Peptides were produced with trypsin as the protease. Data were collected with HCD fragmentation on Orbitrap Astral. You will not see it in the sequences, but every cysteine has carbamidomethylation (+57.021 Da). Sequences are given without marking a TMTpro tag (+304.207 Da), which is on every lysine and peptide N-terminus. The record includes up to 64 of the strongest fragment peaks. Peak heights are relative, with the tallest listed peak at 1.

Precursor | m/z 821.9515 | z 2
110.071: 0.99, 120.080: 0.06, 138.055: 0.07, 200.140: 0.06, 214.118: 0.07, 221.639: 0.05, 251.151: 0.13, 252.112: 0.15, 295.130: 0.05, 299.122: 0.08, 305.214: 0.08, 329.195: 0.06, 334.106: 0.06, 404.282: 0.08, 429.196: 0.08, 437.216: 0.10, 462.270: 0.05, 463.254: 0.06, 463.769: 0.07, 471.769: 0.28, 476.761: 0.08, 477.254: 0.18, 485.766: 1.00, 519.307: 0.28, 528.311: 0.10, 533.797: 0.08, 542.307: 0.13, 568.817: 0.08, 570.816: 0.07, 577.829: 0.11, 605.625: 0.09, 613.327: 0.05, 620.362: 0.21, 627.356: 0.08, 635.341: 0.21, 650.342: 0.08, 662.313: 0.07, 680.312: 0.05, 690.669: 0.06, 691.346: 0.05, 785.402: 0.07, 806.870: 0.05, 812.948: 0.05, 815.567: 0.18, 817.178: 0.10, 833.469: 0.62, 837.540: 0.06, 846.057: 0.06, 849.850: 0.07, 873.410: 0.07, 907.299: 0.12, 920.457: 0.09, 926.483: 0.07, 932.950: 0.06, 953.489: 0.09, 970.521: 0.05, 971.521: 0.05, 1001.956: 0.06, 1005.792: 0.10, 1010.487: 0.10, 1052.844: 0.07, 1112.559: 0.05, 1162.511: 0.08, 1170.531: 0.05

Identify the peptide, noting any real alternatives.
{"VDTVNHLADELI": "99%"}

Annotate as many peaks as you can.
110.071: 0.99 [H immonium], 120.080: 0.06 [none], 138.055: 0.07 [none], 200.140: 0.06 [none], 214.118: 0.07 [int. VN], 221.639: 0.05 [none], 251.151: 0.13 [int. HL], 252.112: 0.15 [none], 295.130: 0.05 [none], 299.122: 0.08 [none], 305.214: 0.08 [whole tag], 329.195: 0.06 [none], 334.106: 0.06 [none], 404.282: 0.08 [b1], 429.196: 0.08 [int. LADE], 437.216: 0.10 [int. HLAD], 462.270: 0.05 [none], 463.254: 0.06 [none], 463.769: 0.07 [none], 471.769: 0.28 [none], 476.761: 0.08 [b6-H2O^2+], 477.254: 0.18 [b6-NH3^2+], 485.766: 1.00 [b6^2+], 519.307: 0.28 [b2], 528.311: 0.10 [none], 533.797: 0.08 [b7-NH3^2+], 542.307: 0.13 [b7^2+], 568.817: 0.08 [b8-H2O^2+], 570.816: 0.07 [none], 577.829: 0.11 [b8^2+], 605.625: 0.09 [none], 613.327: 0.05 [none], 620.362: 0.21 [b3], 627.356: 0.08 [none], 635.341: 0.21 [b9^2+], 650.342: 0.08 [none], 662.313: 0.07 [none], 680.312: 0.05 [none], 690.669: 0.06 [none], 691.346: 0.05 [b10-NH3^2+], 785.402: 0.07 [none], 806.870: 0.05 [none], 812.948: 0.05 [parent-H2O^2+], 815.567: 0.18 [none], 817.178: 0.10 [none], 833.469: 0.62 [b5], 837.540: 0.06 [none], 846.057: 0.06 [none], 849.850: 0.07 [none], 873.410: 0.07 [none], 907.299: 0.12 [none], 920.457: 0.09 [none], 926.483: 0.07 [none], 932.950: 0.06 [none], 953.489: 0.09 [b6-NH3], 970.521: 0.05 [b6], 971.521: 0.05 [b6 iso1], 1001.956: 0.06 [none], 1005.792: 0.10 [none], 1010.487: 0.10 [none], 1052.844: 0.07 [none], 1112.559: 0.05 [none], 1162.511: 0.08 [none], 1170.531: 0.05 [none]

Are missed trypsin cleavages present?
No missed sites.